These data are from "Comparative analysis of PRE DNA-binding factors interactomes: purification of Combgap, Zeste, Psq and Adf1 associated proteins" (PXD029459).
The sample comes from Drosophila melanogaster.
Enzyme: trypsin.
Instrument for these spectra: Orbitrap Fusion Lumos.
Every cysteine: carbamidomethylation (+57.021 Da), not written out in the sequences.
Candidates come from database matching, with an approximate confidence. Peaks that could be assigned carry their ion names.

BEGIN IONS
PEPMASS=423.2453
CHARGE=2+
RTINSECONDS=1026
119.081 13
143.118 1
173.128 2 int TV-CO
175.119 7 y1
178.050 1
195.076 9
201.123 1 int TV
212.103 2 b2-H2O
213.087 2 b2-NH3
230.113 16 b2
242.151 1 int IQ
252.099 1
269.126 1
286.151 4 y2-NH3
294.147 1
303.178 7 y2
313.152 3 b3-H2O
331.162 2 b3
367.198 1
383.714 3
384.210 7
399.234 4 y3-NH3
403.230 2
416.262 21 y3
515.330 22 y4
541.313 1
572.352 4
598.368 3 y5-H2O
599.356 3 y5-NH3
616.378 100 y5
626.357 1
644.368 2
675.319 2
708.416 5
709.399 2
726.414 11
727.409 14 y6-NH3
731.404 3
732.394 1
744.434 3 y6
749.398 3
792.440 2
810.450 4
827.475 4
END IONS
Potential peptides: {"TQTVIQR": 0.99}
Modified residues: none | Elemental formula: C35H64N12O12 | Bonds covered: 6 of 6 | Observed mass: 844.476 Da | Order not shown by the fragments: none